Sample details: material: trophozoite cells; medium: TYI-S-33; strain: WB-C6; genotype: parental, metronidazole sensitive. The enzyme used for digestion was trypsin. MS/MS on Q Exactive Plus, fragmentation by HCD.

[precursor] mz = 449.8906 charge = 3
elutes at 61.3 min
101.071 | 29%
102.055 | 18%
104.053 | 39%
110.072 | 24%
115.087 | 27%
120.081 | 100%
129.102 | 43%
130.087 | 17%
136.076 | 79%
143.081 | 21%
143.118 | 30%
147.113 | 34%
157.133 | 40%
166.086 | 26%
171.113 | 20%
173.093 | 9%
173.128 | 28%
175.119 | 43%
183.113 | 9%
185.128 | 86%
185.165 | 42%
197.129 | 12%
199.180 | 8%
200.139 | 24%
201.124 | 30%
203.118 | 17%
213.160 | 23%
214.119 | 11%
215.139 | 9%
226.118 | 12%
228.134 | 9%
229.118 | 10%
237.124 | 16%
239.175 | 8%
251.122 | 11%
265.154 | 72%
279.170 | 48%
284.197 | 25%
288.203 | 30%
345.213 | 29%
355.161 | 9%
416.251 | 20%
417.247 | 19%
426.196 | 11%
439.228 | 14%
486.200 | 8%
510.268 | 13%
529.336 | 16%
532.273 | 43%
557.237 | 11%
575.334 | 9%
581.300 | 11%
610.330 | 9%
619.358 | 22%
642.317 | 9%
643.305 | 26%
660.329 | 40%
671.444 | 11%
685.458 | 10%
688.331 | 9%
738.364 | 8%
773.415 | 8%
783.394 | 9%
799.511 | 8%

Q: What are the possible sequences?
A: AAEMTALQDEIR - secure

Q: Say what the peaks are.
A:
101.071: Imm-Q
102.055: Imm-E
104.053: Imm-M
115.087: a2
143.081: b2
175.119: y1
288.203: y2
417.247: y3
486.200: b5-H2O
532.273: y4
557.237: b6-H2O
642.317: y5-H2O
643.305: y5-NH3
660.329: y5
688.331: b7
773.415: y6

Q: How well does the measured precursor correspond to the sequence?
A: A theoretical m/z of 449.8906 puts the error at 0.0 ppm.

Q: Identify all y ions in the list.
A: y1, y2, y3, y4, y5 and y6.

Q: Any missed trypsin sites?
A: No site was missed.

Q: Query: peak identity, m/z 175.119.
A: Peak m/z 175.119 -> y1: the last residue (R), charge 1+.